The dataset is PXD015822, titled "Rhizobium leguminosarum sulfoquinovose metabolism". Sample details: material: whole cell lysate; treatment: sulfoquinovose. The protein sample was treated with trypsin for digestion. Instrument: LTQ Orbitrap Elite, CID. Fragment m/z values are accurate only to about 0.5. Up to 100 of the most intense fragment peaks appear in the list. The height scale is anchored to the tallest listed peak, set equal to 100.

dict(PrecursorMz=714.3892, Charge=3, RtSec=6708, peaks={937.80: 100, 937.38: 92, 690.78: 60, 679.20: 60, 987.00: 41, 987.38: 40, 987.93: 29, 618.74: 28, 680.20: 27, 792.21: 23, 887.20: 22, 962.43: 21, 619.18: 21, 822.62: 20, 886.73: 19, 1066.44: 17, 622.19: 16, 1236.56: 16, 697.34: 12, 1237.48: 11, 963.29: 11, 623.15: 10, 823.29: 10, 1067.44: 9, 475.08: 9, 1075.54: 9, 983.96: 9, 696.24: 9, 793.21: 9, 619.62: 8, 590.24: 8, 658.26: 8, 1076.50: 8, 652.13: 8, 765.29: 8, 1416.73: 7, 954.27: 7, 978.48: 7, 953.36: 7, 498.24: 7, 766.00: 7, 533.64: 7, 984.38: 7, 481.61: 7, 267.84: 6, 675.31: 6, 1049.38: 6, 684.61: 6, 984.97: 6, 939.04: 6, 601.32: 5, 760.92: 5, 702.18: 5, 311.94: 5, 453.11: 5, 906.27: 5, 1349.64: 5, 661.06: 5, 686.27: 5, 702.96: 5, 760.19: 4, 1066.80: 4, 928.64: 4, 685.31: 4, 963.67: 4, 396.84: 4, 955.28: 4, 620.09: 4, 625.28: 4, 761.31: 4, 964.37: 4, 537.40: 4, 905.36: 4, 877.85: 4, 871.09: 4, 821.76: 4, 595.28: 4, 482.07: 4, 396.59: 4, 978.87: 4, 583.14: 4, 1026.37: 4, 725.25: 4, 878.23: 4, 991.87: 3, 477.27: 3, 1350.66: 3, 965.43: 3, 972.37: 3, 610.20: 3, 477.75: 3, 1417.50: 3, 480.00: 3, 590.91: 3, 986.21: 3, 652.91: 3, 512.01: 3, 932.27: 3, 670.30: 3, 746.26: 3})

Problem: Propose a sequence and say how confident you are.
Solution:
#1 APVTENLPMLLGLIGFYHR | high

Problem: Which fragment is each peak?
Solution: y16^2+ at 937.80; y18^3+ at 690.78; y5 at 679.20; y17^2+ at 987.00; b12^2+ at 618.74; y5 13C at 680.20; y6 at 792.21; y15^2+ at 887.20; y8 at 962.43; y14^2+ at 822.62; b10 at 1066.44; y4 at 622.19; b12 at 1236.56; a7 at 697.34; b12 13C at 1237.48; y8 13C at 963.29; y3 at 475.08; y9 at 1075.54; b18^2+ at 983.96; y6 13C at 793.21; b11^2+ at 590.24; y17^3+ at 658.26; y13^2+ at 765.29; y12 at 1416.73; b9 at 953.36; b5 at 498.24; b10^2+ at 533.64; b13^2+ at 675.31; b13 at 1349.64; y7 at 905.36; b7 at 725.25; b13 13C at 1350.66

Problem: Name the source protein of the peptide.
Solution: Glucose-6-phosphate isomerase (pgi, A0A7K3VDP2, Rhizobium leguminosarum), residues 298 to 316 (other genes whose proteins hold it: 1).

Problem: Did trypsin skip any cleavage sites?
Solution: Zero missed sites.